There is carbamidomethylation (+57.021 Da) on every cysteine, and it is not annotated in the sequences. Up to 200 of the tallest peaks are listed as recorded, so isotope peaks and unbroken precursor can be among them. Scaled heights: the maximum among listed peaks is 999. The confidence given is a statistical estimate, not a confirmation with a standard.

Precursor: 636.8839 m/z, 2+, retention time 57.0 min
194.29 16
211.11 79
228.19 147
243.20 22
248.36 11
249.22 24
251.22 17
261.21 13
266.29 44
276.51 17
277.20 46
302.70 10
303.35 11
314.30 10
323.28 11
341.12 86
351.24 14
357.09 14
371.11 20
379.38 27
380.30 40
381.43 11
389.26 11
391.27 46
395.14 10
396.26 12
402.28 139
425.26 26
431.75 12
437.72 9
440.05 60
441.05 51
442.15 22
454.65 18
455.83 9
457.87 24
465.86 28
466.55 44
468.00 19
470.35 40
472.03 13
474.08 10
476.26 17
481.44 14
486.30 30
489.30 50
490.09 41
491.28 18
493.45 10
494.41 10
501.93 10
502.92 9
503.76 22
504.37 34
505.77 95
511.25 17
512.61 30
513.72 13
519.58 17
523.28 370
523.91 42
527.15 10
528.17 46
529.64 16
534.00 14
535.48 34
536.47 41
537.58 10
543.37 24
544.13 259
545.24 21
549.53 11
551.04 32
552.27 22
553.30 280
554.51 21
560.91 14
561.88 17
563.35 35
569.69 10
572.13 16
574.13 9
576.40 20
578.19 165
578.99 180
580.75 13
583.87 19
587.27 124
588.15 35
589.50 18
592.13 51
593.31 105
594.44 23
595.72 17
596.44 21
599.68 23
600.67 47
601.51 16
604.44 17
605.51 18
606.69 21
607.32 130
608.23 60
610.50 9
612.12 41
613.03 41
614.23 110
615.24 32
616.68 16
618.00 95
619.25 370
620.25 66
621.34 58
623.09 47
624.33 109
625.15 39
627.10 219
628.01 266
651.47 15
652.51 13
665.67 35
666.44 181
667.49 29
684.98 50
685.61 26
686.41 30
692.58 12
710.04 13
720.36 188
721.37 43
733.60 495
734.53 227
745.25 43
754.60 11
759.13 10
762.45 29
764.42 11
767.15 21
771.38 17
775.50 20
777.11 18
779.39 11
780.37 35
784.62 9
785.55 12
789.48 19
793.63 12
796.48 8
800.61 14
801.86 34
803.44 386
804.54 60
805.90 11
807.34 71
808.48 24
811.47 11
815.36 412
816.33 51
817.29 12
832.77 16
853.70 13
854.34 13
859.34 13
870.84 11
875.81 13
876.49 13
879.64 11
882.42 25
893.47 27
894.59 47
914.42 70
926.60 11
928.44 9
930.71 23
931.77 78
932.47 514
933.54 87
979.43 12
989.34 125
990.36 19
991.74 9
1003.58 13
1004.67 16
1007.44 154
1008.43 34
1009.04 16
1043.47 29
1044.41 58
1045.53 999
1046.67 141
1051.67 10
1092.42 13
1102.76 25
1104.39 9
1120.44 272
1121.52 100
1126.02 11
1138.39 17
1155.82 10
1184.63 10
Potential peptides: {"VQIEHISSLIK[Label:13C(6)]": 0.99}
Theoretical neutral mass: 1271.7545 Da; Share of listed intensity explained: 44%; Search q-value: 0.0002; Protein match: 26S proteasome non-ATPase regulatory subunit 11 (Psmd11, Q8BG32); Species: Mus musculus; Measured neutral mass: 1271.753 Da
Fragment annotation:
m/z 211.11: b(2)-17
m/z 228.19: b(2)
m/z 266.29: y(2)
m/z 341.12: b(3)
m/z 379.38: y(3)
m/z 402.28: y(7)(2+)
m/z 470.35: b(4)
m/z 523.28: y(9)(2+)
m/z 553.30: y(5)
m/z 587.27: y(10)(2+)
m/z 607.32: b(5)
m/z 608.23: b(5) M+1
m/z 628.01: prec-18(2+)
m/z 666.44: y(6)
m/z 667.49: y(6) M+1
m/z 720.36: b(6)
m/z 721.37: b(6) M+1
m/z 803.44: y(7)
m/z 804.54: y(7) M+1
m/z 807.34: b(7)
m/z 808.48: b(7) M+1
m/z 932.47: y(8)
m/z 933.54: y(8) M+1
m/z 1007.44: b(9)
m/z 1008.43: b(9) M+1
m/z 1045.53: y(9)
m/z 1046.67: y(9) M+1
m/z 1120.44: b(10)
m/z 1121.52: b(10) M+1

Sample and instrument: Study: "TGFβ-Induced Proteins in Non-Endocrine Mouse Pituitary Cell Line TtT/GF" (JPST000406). Organism: Mus musculus. The protease here was trypsin. Analysis was carried out on LTQ Orbitrap. Expect fragment mass errors of up to 0.5 m/z.